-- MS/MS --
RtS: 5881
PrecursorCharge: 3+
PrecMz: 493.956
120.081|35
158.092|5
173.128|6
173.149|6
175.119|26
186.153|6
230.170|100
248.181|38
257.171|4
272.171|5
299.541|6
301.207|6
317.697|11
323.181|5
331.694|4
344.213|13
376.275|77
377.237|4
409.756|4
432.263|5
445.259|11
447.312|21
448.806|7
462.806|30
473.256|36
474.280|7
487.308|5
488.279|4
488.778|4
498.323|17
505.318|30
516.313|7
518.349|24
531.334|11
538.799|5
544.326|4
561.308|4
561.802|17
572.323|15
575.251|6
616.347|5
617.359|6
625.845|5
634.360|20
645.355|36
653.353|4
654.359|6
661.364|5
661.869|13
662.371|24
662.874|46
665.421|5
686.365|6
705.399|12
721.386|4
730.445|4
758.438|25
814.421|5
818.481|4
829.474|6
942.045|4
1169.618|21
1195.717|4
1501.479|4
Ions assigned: 376.28 -> y(1); 505.32 -> y(2); 634.36 -> y(3); 705.40 -> y(4); 818.48 -> y(5); 377.24 -> b(1); 331.69 -> b(3)++; 488.28 -> b(6)++; 487.31 -> y(2)-H2O; 616.35 -> y(3)-H2O; 516.31 -> b(2)-NH3; 645.36 -> b(3)-NH3; 323.18 -> b(3)-NH3++; 758.44 -> b(4)-NH3; 829.47 -> b(5)-NH3; 120.08 -> imm(F); 230.17 -> tag ion; 488.78 -> b(6)++ isotope
Candidates, best first:
1. (tmt)-FRELAEEK(tmt) (99%)
Theoretical neutral mass: 1478.8499 Da
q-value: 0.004
Protein's organism: Homo sapiens
Measured neutral mass: 1478.846 Da
Specificity: one end was not made by the enzyme
Residues the ladder does not order: R2-E3

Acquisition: Taxonomy: Homo sapiens. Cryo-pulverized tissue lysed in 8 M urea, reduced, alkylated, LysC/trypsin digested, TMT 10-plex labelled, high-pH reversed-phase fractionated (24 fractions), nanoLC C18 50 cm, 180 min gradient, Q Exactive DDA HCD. Sample details: material: lung tissue; clinical group: never-smoker lung adenocarcinoma without EGFR or ALK alteration; extract: tryptic peptides, high-pH reversed-phase fraction, global proteome; fraction: 12. The digesting enzyme was trypsin. Instrument: Q Exactive (fragmentation by HCD).